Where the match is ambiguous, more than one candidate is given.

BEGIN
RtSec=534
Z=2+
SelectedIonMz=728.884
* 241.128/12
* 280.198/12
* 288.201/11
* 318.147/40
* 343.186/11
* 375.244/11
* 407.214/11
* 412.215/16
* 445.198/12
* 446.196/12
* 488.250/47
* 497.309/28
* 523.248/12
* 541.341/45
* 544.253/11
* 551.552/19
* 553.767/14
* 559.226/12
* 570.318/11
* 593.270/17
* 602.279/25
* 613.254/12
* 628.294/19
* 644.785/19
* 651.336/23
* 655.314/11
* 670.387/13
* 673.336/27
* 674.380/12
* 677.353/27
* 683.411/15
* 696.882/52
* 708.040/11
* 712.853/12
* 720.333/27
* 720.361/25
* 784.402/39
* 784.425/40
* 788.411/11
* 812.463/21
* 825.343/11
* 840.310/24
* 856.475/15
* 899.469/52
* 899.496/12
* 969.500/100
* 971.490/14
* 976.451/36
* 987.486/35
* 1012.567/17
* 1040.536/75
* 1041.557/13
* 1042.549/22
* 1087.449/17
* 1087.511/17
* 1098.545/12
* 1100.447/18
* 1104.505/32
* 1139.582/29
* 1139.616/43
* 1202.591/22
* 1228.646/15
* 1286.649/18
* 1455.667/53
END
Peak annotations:
  288.201 y2
  541.341 y5
  670.387 y6
  784.425 y7
  969.500 y9
  1040.536 y10
  1139.616 y11
  570.318 y11^2
  1286.649 y12
  318.147 b2
  488.250 b4
  673.336 b6
  655.314 b6-H2O
  696.882 prec-CH4SO^2
  720.361 prec-NH3^2
Best match: [Carbamidomethyl]-IM[Oxidation]VANANEPGVLR
Estimated confidence: 90%
Modified residues: carbamidomethylation on the N-terminus and oxidation on M2
Chemical formula: C61H105N19O20S
Share of listed intensity explained: 37%
Bonds covered: 8 of 12
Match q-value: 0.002
From protein: Calmegin (Clgn, P52194)
Taxon: Mus musculus
Precursor neutral mass: 1455.753 Da

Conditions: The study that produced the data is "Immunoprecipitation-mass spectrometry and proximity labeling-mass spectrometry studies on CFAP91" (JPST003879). Organism: Mus musculus. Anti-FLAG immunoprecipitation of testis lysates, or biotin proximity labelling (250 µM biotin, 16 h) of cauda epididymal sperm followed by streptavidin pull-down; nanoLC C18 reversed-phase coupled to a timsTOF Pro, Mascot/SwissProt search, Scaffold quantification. Sample conditions: method: nanoLC-MS/MS, timsTOF Pro. Peptides were produced with trypsin as the protease.